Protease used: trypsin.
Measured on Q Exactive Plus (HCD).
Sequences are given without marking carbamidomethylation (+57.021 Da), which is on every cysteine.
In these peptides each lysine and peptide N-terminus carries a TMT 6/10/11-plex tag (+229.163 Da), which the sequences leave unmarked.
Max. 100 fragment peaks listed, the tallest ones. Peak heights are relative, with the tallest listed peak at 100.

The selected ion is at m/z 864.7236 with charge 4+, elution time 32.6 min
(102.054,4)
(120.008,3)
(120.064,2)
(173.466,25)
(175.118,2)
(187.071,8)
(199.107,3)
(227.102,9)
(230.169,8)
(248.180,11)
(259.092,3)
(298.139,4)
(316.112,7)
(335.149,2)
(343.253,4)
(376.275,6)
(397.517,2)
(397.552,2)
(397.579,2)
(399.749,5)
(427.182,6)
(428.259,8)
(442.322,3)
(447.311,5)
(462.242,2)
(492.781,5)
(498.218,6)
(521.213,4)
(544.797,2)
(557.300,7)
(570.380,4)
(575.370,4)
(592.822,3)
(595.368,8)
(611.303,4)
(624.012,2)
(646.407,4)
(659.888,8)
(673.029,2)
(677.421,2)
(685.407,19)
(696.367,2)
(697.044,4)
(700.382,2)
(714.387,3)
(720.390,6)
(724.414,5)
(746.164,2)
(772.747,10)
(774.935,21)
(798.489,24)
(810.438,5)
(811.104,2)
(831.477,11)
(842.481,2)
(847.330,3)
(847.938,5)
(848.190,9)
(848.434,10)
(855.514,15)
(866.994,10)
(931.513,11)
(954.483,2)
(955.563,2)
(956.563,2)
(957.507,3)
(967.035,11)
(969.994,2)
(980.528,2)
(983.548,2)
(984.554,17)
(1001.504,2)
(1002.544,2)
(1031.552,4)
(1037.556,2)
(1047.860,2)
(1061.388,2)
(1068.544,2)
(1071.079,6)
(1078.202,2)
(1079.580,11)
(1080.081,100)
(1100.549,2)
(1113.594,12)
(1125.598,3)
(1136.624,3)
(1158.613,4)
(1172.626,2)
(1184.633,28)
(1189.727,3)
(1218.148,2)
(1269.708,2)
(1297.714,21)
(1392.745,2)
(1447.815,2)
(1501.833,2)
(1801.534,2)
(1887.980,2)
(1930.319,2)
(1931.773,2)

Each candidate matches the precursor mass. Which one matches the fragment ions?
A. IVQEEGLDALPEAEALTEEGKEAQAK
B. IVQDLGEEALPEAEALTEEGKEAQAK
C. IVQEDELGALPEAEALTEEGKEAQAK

Candidate B: IVQDLGEEALPEAEALTEEGKEAQAK. The b and y ion matches total 24 for A, 28 for B and 24 for C.

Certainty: very high
Fragment matches: 102.054 [Imm-E] | 187.071 [internal-GE] | 199.107 [internal-PE-CO] | 227.102 [internal-PE] | 230.169 [intact tag] | 259.092 [internal-EE] | 298.139 [internal-PEA] | 316.112 [internal-GEE] | 343.253 [b1] | 376.275 [y1] | 427.182 [internal-PEAE] | 442.322 [b2] | 447.311 [y2] | 498.218 [internal-PEAEA] | 570.380 [b3] | 575.370 [y3] | 595.368 [y7++] | 611.303 [internal-PEAEAL] | 646.407 [y4] | 659.888 [y8++] | 685.407 [b4] | 720.390 [y16+++] | 724.414 [y9++] | 774.935 [y10++] | 798.489 [b5] | 831.477 [y11++] | 855.514 [b6] | 866.994 [y12++] | 931.513 [y13++] | 956.563 [a7] | 967.035 [y14++] | 984.554 [b7] | 1031.552 [y15++] | 1071.079 [y16-H2O++] | 1080.081 [y16++] | 1113.594 [b8] | 1136.624 [y17++] | 1184.633 [b9] | 1189.727 [y7] | 1297.714 [b10] | 1447.815 [y9]